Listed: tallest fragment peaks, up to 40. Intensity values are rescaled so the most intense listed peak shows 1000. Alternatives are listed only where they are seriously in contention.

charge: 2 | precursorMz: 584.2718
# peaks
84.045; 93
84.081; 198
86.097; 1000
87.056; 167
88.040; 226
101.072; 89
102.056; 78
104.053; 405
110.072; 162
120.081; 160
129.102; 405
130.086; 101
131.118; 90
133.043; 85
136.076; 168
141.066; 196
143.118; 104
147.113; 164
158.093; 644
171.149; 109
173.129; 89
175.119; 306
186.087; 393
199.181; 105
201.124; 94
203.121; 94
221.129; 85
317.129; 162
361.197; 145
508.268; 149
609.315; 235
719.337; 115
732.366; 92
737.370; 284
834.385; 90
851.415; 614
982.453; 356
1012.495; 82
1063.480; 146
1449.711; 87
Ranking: {"NAMNQTFWR": "99%"}
Elemental formula: C51H74N16O14S | Precursor mass error: -0.1 ppm | Matched intensity: 51% | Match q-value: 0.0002 | Protein match: Delta(3,5)-Delta(2,4)-dienoyl-CoA isomerase, mitochondrial (NEMVEDRAFT_v1g114223, A7SDI6) | Taxon: Nematostella vectensis | Observed mass: 1166.529 Da
Marked peaks: {"84.05": "immonium Q-NH3", "87.06": "a1+", "101.07": "immonium Q", "104.05": "immonium M", "120.08": "immonium F", "158.09": "a2+", "175.12": "y1+", "186.09": "b2+", "317.13": "b3+", "361.20": "y2+", "508.27": "y3+", "609.32": "y4+", "737.37": "y5+", "834.39": "y6-NH3+", "851.42": "y6+", "982.45": "y7+"}

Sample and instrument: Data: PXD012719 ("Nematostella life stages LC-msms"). The sample was prepared from Nematostella vectensis. The peptides come from proteins digested with trypsin. Instrument | Q Exactive. Peaks come from MaxQuant's processed lists, in which most multiply charged fragments are given as 1+.